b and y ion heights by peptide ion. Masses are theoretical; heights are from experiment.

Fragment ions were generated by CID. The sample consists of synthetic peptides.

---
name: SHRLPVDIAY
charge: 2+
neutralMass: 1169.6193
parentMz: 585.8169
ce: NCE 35
mass: [182.081, 225.098, 253.118, 296.172, 345.706, 366.202, 381.199, 403.219, 459.761, 481.229, 494.283, 495.280, 542.301, 580.298, 591.336, 677.350, 690.405, 790.435, 805.432, 918.516, 946.536, 989.553]
height: [17, 11, 38, 1, 5, 11, 18, 105, 448, 64, 61, 999, 8, 1, 1, 29, 34, 17, 57, 70, 20, 33]
annotation: ["y1", "b2", "y2", "b5 2+", "b6 2+", "y3", "b3", "b7 2+", "b8 2+", "y4", "b4", "b9 2+", "y9 2+", "y5", "b5", "y6", "b6", "y7", "b7", "b8", "y8", "b9"]

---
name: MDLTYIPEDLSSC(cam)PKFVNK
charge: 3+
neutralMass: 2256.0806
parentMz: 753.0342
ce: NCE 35
mass: [247.075, 261.156, 318.197, 360.159, 360.224, 461.206, 490.255, 507.293, 533.771, 590.313, 624.270, 635.388, 647.827, 712.348, 732.440, 737.354, 760.874, 817.416, 834.407, 875.905, 892.471, 963.449, 979.503, 998.973, 1055.995, 1063.527, 1066.535, 1078.476, 1179.619, 1191.560, 1278.592, 1294.646, 1520.741, 1525.655]
height: [46, 19, 3, 84, 84, 107, 15, 21, 11, 38, 107, 10, 56, 48, 233, 245, 513, 999, 25, 36, 30, 37, 50, 27, 25, 176, 38, 5, 16, 5, 2, 10, 3, 2]
annotation: ["b2", "y2", "y5 2+", "b3", "y3", "b4", "y8 2+", "y4", "y9 2+", "y10 2+", "b5", "y5", "y11 2+", "y12 2+", "y6", "b6", "y13 2+", "y14 2+", "b7", "b15 2+", "y7", "b8", "y8", "b17 2+", "b18 2+", "y18 2+", "y9", "b9", "y10", "b10", "b11", "y11", "y13", "b13"]

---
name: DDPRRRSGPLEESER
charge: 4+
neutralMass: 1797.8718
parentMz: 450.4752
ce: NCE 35
mass: [152.584, 175.119, 196.100, 214.110, 231.061, 242.611, 260.622, 295.155, 304.162, 314.162, 320.662, 325.143, 328.114, 346.513, 381.685, 384.207, 391.194, 398.712, 427.222, 439.229, 458.722, 470.739, 484.215, 491.262, 499.246, 502.238, 519.265, 520.236, 523.613, 542.261, 561.956, 575.807, 580.289, 640.316, 640.329, 649.279, 704.850, 736.390, 748.366, 762.363, 796.417, 842.430, 859.416, 883.449, 916.437, 940.471, 1003.469]
height: [1, 125, 15, 3, 6, 25, 17, 2, 67, 34, 5, 17, 19, 76, 11, 342, 381, 10, 999, 79, 3, 541, 19, 5, 68, 75, 54, 497, 39, 92, 45, 113, 14, 142, 142, 138, 17, 1, 3, 11, 1, 1, 3, 1, 2, 1, 1]
annotation: ["y2 2+", "y1", "y3 2+", "b5 3+", "b2", "b4 2+", "y4 2+", "b7 3+", "y2", "b8 3+", "b5 2+", "y5 2+", "b3", "b9 3+", "y6 2+", "b10 3+", "y3", "b6 2+", "b11 3+", "y11 3+", "y8 2+", "b8 2+", "b4", "y12 3+", "b13 3+", "y9 2+", "b9 2+", "y4", "y13 3+", "b14 3+", "y14 3+", "b10 2+", "y10 2+", "b5", "b11 2+", "y5", "b12 2+", "y12 2+", "b13 2+", "y6", "b6", "y14 2+", "y7", "b7", "y8", "b8", "y9"]

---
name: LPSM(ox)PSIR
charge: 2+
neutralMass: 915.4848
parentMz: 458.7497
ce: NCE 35
mass: [175.119, 211.144, 236.648, 288.203, 298.176, 310.165, 353.681, 375.235, 402.208, 445.212, 472.288, 542.264, 619.323, 629.296, 706.355, 742.380, 803.408]
height: [21, 44, 7, 12, 13, 6, 33, 8, 999, 74, 301, 2, 41, 9, 226, 12, 56]
annotation: ["y1", "b2", "y4 2+", "y2", "b3", "y5 2+", "y6 2+", "y3", "y7 2+", "b4", "y4", "b5", "y5", "b6", "y6", "b7", "y7"]